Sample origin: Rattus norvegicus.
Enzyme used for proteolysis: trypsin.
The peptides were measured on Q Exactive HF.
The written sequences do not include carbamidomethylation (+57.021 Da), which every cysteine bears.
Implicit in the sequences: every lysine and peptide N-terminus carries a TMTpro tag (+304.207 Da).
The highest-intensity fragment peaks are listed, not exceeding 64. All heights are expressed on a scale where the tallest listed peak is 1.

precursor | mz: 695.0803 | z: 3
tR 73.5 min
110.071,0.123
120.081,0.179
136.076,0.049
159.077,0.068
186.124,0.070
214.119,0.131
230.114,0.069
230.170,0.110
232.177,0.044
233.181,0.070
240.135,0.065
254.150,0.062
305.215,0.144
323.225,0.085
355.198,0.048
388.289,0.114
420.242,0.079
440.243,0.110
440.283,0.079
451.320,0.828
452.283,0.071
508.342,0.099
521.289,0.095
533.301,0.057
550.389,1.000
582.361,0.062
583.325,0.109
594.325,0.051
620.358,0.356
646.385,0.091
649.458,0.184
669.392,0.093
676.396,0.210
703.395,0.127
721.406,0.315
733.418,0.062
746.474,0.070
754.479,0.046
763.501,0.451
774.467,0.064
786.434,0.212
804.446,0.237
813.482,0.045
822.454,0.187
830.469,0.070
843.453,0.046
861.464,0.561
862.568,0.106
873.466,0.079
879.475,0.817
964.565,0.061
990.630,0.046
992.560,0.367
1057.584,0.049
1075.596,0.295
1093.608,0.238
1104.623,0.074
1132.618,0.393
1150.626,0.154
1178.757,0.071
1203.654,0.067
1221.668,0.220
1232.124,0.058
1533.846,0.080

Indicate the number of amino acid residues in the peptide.
It has 15 residues.

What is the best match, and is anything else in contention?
{"DTVTTGLTGAVNVVK": 0.99}

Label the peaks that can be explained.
{"550.389": "y2", "451.320": "y1", "879.475": "b6", "861.464": "b6-18", "763.501": "y4", "1132.618": "b9-18", "992.560": "b7", "620.358": "b3", "721.406": "b4", "1075.596": "b8-18", "1093.608": "b8", "804.446": "b5-18", "1221.668": "b10", "822.454": "b5", "649.458": "y3", "1150.626": "b9", "305.215": "intact tag", "214.119": "internal VN", "703.395": "b4-18", "862.568": "y5", "521.289": "b2", "1533.846": "b13", "420.242": "b1", "746.474": "y4-17", "186.124": "internal VN-28", "230.114": "internal TGA", "159.077": "internal TG", "1203.654": "b10-18", "964.565": "a7", "990.630": "y7"}